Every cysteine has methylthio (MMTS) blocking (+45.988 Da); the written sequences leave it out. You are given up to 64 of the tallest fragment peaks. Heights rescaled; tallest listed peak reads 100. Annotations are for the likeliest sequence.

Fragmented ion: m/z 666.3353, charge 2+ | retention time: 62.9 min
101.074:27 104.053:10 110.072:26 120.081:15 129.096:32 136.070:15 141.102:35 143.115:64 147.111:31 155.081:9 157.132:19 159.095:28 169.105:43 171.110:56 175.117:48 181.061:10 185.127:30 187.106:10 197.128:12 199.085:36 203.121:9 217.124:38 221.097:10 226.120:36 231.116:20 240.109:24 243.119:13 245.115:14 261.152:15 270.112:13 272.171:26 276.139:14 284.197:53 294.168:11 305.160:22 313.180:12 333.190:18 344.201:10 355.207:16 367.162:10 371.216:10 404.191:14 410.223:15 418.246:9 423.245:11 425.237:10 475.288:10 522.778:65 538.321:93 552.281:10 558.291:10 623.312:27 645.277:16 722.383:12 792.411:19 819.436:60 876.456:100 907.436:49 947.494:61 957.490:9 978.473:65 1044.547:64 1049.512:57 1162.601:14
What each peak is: y1 +R at 175.117, y4 +ETF at 552.281, y5 +A at 623.312, y6 +V at 722.383, y7 +P at 819.436, y7²⁺ at 410.223, y8 +G at 876.456, y9 +A at 947.494, y10 +P at 1044.547, y10²⁺ at 522.778, y11²⁺ +A at 558.291, y2-NH3 at 305.160, b3-H2O at 270.112, b4-H2O at 367.162, int(PAG) at 226.120, F immonium at 120.081
Match: ESAPAGPVAETFR
How sure: near certain
Other possibilities: none
Mods: none; Formula: C58H90N16O20; Error: +3.2 ppm; Explained intensity: 32%; Cleavages seen: 9 of 12; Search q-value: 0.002; Protein match: Hydroxysteroid dehydrogenase-like protein 2 (HSDL2, A0A8V0XTZ1); Position in protein: 326-338; Neutral mass: 1330.656 Da; Order not fixed by the main ion series: E1-S2, E10-F12

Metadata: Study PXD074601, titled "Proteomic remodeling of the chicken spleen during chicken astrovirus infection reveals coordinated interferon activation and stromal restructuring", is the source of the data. The sample derives from Gallus gallus. Experimental condition: strain: specific-pathogen-free White Leghorn; material: spleen; time: 4 days post-infection. Protein cleavage by trypsin. The mass spectrometer used for acquisition was Q Exactive.